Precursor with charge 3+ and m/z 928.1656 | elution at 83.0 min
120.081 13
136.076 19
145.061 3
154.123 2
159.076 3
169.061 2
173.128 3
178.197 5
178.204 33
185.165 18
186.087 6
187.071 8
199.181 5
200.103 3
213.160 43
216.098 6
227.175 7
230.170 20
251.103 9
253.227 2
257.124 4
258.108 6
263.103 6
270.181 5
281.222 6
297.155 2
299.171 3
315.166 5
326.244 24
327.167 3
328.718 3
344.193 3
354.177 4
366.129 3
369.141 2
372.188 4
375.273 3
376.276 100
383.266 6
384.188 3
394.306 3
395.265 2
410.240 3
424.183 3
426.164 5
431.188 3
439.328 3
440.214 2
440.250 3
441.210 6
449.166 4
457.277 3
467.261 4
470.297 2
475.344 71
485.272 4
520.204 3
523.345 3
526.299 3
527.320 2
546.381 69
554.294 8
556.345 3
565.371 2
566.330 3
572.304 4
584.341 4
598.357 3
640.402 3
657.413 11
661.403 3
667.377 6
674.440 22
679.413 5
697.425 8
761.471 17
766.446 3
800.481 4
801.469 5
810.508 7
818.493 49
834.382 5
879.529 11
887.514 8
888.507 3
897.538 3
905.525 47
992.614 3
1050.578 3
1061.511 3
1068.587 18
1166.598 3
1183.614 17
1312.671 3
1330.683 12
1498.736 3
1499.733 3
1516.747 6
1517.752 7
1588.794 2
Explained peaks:
| m/z | ion |
|---|---|
| 376.276 | y1 +K(+229.16) |
| 475.344 | y2 +V |
| 546.381 | y3 +A |
| 674.440 | y4 +Q |
| 761.471 | y5 +S |
| 818.493 | y6 +G |
| 905.525 | y7 +S |
| 1068.587 | y8 +Y |
| 1183.614 | y9 +D |
| 1330.683 | y10 +F |
| 1516.747 | y12 +GE |
| 213.160 | b2 +VL |
| 326.244 | b3 +I |
| 439.328 | b4 +L |
| 640.402 | b7 +GSG |
| 697.425 | b8 +G |
| 810.508 | b9 +L |
| 897.538 | b10 +S |
| 657.413 | y4-NH3 |
| 800.481 | y6-H2O |
| 801.469 | y6-NH3 |
| 887.514 | y7-H2O |
| 1050.578 | y8-H2O |
| 1166.598 | y9-NH3 |
| 1312.671 | y10-H2O |
| 1498.736 | y12-H2O |
| 1499.733 | y12-NH3 |
| 565.371 | b6-H2O |
| 679.413 | b8-H2O |
| 879.529 | b10-H2O |
| 992.614 | b11-H2O |
| 185.165 | a2 |
| 145.061 | int GS |
| 159.076 | int GE-CO |
| 169.061 | int GE-H2O |
| 186.087 | int GQ |
| 187.071 | int GE |
| 199.181 | int LI-CO |
| 200.103 | int QA |
| 216.098 | int SQ |
| 227.175 | int LI |
| 251.103 | int YS |
| 257.124 | int GQA |
| 258.108 | int AGE |
| 263.103 | int FD |
| 299.171 | int IGQ |
| 315.166 | int LGSG |
| 366.129 | int DYS |
| 426.164 | int FDY |
| 449.166 | int GEFD |
| 120.081 | F immonium |
| 136.076 | Y immonium |
| 230.170 | intact tag |
| 1517.752 | y12 13C |
First choice: VLILGSGGLSIGQAGEFDYSGSQAVK(+229.16)
Match probability: 99%
Modifications: a TMT 6/10/11-plex tag on K26
Chemical formula: C121[13C]4H201N30[15N]O40
Calculated monoisotopic mass: 2781.4752 Da
Precursor error: -0.1 ppm
Bonds covered: 18 of 25
Neutral mass: 2781.475 Da

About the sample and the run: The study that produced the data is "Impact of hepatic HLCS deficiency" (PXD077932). In terms of species, the sample is from Mus musculus. Recorded for this sample: run type: fraction series; material: liver; genotype: Hlcs floxed; time: 24 h fasted; tmt mix: eGFP-injected control and iCre-injected Hlcs liver knockout; fraction: 6. Proteolysis: trypsin. MS2 spectra: HCD, acquired on Orbitrap Fusion Lumos.